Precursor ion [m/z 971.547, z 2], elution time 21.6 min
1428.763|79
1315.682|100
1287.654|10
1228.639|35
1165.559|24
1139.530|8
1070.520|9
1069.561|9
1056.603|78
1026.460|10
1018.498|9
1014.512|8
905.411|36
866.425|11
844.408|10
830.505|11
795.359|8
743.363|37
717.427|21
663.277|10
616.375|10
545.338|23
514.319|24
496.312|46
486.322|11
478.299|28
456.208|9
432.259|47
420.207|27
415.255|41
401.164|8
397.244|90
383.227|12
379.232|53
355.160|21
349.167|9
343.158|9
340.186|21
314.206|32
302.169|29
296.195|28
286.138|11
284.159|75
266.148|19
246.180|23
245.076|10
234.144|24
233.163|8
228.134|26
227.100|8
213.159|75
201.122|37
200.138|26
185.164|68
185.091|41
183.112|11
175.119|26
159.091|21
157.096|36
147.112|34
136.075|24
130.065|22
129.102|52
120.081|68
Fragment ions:
y1	147.112
y2	246.180
y3	432.259
y4	545.338
y5	616.375
y6	717.427
y7	830.505
y9	1056.603
y10	1228.639
y11	1315.682
y12	1428.763
b2	213.159
b3	314.206
b4	415.255
b5	514.319
y1-H2O	129.102
b3-H2O	296.195
b4-H2O	397.244
b5-H2O	496.312
a2	185.164
a5	486.322
internal VT-H2O	183.112
internal VT	201.122
internal PE	227.100
internal VTT-H2O	284.159
internal VTT	302.169
internal PEL	340.186
immonium W	159.091
Proposed peptides:
1. LVTTVLSD[+57.0215]PELTALWVK (90%)
Explained intensity: 61%
Cleavages seen: 14 of 16
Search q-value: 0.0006
Protein match: Aspartate aminotransferase, cytoplasmic (aatB, Q54SF7)
Protein's organism: Dictyostelium discoideum
Observed mass: 1941.079 Da
Order taken from the database: L1-V2, P9-E10

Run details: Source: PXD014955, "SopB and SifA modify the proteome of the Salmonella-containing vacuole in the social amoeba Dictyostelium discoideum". The study's record names Dictyostelium discoideum and Salmonella enterica subsp. enterica serovar Typhimurium str. 14028S. Recorded for this sample: fraction: gel slice 6. Digestion: trypsin. Recorded with HCD fragmentation (instrument: Q Exactive).